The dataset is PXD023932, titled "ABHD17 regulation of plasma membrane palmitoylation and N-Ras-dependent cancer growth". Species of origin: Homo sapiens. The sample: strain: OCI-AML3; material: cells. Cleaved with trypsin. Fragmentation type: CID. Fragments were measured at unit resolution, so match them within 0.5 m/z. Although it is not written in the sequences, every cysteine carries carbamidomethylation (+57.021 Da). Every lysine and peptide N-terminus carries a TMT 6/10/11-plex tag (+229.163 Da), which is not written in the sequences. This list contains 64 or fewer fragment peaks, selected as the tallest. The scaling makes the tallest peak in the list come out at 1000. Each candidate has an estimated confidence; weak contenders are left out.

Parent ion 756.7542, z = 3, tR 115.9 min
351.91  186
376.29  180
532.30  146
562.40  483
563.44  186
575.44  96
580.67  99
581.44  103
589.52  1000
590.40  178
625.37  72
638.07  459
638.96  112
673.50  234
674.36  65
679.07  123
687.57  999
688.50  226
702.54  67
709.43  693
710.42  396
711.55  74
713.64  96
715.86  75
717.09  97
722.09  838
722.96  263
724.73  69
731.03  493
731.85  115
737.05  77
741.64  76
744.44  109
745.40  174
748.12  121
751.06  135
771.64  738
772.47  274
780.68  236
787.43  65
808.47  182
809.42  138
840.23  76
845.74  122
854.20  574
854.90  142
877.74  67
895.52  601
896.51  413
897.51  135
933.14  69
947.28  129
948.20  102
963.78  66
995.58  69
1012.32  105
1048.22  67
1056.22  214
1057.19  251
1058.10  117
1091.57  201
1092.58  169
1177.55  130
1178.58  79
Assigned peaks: {"376.29": "y1 +K", "562.40": "y2 +W", "709.43": "y3 +F", "808.47": "y4 +V", "895.52": "y5 +S", "1091.57": "y7 +PV", "702.54": "b2 +KD", "351.91": "b2²⁺", "532.30": "b5²⁺ +CSN", "1177.55": "b6 +N", "589.52": "b6²⁺", "638.07": "b7²⁺ +P", "687.57": "b8²⁺ +V", "731.03": "b9²⁺ +S", "780.68": "b10²⁺ +V", "854.20": "b11²⁺ +F", "947.28": "b12²⁺ +W", "722.09": "b9-H2O²⁺", "771.64": "b10-H2O²⁺", "751.06": "parent-H2O³⁺", "563.44": "y2+i", "710.42": "y3+i", "896.51": "y5+i", "1092.58": "y7+i", "1178.58": "b6+i"}
Putative peptide: KDCSNNPVSVFWK
Confidence: very high, 99%
Lower-ranked matches: none close
Calculated monoisotopic mass: 2267.2341 Da; Precursor mass error: +2.9 ppm; Bond coverage: 9 of 12; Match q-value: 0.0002; Protein match: ADP-ribosyl cyclase/cyclic ADP-ribose hydrolase 1 (CD38, P28907); Protein positions: 178-190; Organism: Homo sapiens